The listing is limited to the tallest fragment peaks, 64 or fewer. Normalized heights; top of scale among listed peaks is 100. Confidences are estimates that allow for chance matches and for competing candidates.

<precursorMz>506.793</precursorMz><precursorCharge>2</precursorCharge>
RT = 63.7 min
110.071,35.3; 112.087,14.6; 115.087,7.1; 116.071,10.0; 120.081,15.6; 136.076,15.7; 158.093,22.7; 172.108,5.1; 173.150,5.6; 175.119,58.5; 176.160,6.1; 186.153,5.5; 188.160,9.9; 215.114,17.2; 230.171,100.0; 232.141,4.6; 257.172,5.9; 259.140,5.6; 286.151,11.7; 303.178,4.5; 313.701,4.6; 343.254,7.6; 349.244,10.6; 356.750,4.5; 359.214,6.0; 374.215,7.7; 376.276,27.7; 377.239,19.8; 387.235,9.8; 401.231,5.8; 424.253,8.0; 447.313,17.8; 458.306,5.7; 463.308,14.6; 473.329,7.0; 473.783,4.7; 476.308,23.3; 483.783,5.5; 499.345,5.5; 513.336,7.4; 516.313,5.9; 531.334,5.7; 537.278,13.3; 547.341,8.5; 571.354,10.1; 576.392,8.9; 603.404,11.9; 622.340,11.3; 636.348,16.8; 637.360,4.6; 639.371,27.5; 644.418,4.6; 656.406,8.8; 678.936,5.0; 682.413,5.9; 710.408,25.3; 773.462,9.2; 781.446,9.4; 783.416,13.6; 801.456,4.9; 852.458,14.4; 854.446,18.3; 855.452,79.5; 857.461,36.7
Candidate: [+229.1629]-FVYAAGR, 99%
Chemical formula: C45[13C]4H74N11[15N]O11
Bonds covered: 6 of 6
Neutral mass: 1011.571 Da
Assignments:
| m/z | ion |
|---|---|
| 230.171 | whole tag |
| 175.119 | y1 |
| 639.371 | b3 |
| 710.408 | b4 |
| 476.308 | b2 |
| 158.093 | y1-NH3 |
| 377.239 | b1 |
| 215.114 | y2-NH3 |
| 636.348 | y6 |
| 136.076 | Imm-Y |
| 120.081 | Imm-F |
| 112.087 | Imm-R-NH3 |
| 537.278 | y5 |
| 286.151 | y3-NH3 |
| 349.244 | a1 |
| 781.446 | b5 |
| 374.215 | y4 |
| 682.413 | a4 |
| 232.141 | y2 |
| 637.360 | y6 isotope |
| 303.178 | y3 |

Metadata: The biological source of the sample is Synechococcus elongatus PCC 7942 = FACHB-805. Sample details: strain: PCC 7942; time: dusk; extract: insoluble pellet fraction. The protease used was trypsin. The instrument was Orbitrap Fusion Lumos, and the fragmentation method was HCD.